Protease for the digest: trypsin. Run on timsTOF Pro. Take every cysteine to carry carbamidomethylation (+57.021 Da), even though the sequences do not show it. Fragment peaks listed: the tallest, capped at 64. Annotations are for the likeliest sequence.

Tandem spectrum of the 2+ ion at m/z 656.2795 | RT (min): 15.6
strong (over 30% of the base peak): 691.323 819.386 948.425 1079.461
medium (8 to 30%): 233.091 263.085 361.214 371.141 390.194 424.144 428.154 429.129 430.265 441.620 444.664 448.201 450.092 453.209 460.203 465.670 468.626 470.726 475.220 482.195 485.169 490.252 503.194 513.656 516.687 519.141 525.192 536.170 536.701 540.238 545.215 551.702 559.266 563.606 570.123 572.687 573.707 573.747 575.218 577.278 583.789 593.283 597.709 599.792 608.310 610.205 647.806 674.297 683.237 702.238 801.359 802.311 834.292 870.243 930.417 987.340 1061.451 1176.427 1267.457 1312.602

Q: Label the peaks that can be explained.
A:
y3: 361.214
y4: 490.252
y5: 577.278
y6: 691.323
y7: 819.386
y8: 948.425
y9: 1079.461
y9++: 540.238
b2: 233.091
y5-H2O: 559.266
y6-NH3: 674.297
y7-H2O: 801.359
y8-H2O: 930.417
y9-H2O: 1061.451
internal MEQN: 503.194

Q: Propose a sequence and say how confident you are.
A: TMMEQNSEDVK [very high]

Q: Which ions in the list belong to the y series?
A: y3, y4, y5, y6, y7, y8 and y9.

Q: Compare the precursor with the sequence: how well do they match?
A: Calc. m/z 656.2814, error -2.9 ppm.

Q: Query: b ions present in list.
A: b2.